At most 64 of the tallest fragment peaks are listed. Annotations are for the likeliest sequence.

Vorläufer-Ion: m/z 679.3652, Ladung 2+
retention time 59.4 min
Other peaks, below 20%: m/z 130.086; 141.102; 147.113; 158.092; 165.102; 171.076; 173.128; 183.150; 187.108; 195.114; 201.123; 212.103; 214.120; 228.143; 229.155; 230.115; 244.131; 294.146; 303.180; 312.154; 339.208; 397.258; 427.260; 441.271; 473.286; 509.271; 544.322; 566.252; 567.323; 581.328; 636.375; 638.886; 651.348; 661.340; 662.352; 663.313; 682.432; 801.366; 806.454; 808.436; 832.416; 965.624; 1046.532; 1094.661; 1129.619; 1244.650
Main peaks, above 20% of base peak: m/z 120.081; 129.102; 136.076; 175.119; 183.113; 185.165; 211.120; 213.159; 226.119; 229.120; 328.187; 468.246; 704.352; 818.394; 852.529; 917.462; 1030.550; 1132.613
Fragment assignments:
  175.119 y1
  303.180 y2
  473.286 y4
  544.322 y5
  704.352 y6
  818.394 y7
  917.462 y8
  1030.550 y9
  1129.619 y10
  1244.650 y11
  229.120 b2
  328.187 b3
  441.271 b4
  158.092 y1-NH3
  801.366 y7-NH3
  636.375 b6-H2O
  201.123 a2
  185.165 int(VL-CO)
  213.159 int(VL)
  214.120 int(VN)
  427.260 int(DVLV)
Ranked matches:
1. IDVLVNC(+57.02)AGIQR 99%
Explained intensity: 50% | Backbone bonds with an ion: 10 of 11 | Neutral mass: 1356.716 Da | Residues the ladder does not order: G9-I10

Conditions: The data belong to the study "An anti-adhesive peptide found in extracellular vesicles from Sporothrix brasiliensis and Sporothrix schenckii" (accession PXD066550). Source organism: Sporothrix sp. Enzyme used for proteolysis: trypsin. The mass spectrometer used was Orbitrap Exploris 480, with HCD as the fragmentation method.